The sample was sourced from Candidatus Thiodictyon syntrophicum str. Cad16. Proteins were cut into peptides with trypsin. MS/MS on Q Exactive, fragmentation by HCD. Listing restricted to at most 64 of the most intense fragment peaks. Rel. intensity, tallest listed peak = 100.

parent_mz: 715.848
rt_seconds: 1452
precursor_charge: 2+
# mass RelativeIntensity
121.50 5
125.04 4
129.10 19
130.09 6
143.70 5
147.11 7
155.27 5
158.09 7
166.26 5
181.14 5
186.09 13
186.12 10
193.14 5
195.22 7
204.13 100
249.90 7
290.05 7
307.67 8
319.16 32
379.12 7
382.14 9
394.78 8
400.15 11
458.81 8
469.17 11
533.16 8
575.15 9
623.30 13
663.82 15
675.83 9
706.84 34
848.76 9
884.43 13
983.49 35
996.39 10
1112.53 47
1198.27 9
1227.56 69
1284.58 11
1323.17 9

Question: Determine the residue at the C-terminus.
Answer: Lysine, symbol K.

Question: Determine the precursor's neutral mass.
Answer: Evaluating 2 × (m/z − 1.00728) gives 1429.681 Da.

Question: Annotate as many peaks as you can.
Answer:
y1 +K: 147.11
y2 +G: 204.13
y3 +D: 319.16
y11++: 623.30
b2 +NA: 186.09
b8: 884.43
b9 +V: 983.49
b10 +E: 1112.53
b11 +D: 1227.56
b12 +G: 1284.58
y1-H2O: 129.10
y1-NH3: 130.09
y2-H2O: 186.12
a2: 158.09
precursor-H2O++: 706.84

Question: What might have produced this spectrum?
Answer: NANEIRDAVEDGK
Confidence: confident

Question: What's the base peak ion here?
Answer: That's y2 at m/z 204.13, in other words the last 2 residues (GK), charge 1+.